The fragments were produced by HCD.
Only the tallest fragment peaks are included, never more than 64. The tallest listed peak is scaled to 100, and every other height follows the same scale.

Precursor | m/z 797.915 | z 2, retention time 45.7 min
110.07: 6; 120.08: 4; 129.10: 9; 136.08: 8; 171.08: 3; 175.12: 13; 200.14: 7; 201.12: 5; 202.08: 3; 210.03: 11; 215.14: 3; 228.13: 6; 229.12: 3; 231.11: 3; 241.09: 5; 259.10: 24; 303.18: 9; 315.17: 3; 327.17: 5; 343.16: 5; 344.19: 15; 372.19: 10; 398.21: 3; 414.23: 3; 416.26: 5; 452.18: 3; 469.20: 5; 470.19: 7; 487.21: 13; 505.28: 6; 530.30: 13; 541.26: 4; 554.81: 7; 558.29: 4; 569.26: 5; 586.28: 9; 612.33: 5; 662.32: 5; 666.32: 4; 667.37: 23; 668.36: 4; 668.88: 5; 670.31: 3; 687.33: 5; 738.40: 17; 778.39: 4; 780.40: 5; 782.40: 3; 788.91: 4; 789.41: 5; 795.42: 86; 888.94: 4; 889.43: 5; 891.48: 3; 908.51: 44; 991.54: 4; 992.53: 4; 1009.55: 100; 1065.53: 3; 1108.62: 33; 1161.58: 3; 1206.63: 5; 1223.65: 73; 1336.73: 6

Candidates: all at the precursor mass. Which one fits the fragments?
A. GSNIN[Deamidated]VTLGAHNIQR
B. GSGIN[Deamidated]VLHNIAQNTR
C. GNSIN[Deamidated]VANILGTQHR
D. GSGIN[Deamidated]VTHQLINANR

Which one? A, GSNIN[Deamidated]VTLGAHNIQR. The matched b and y ions number 23 for A, 3 for B, 13 for C and 3 for D.

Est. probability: 0.99
Fragment annotation: 175.12 y1 | 303.18 y2 | 416.26 y3 | 530.30 y4 | 667.37 y5 | 738.40 y6 | 795.42 y7 | 398.21 y7++ | 908.51 y8 | 1009.55 y9 | 505.28 y9++ | 1108.62 y10 | 554.81 y10++ | 1223.65 y11 | 612.33 y11++ | 1336.73 y12 | 668.88 y12++ | 259.10 b3 | 372.19 b4 | 487.21 b5 | 586.28 b6 | 687.33 b7 | 1065.53 b11 | 778.39 y7-NH3 | 891.48 y8-NH3 | 991.54 y9-H2O | 992.53 y9-NH3 | 1206.63 y11-NH3 | 241.09 b3-H2O | 469.20 b5-H2O | 470.19 b5-NH3 | 569.26 b6-NH3 | 782.40 b8-H2O | 231.11 a3 | 344.19 a4 | 558.29 a6 | 788.91 precursor-H2O++ | 200.14 NI-CO internal | 201.12 VT internal | 202.08 SN internal | 215.14 TL internal | 228.13 NI internal | 229.12 IN[Deamidated] internal | 315.17 SNI internal | 343.16 NIN[Deamidated] internal | 110.07 Imm-H | 789.41 precursor-H2O++ 13C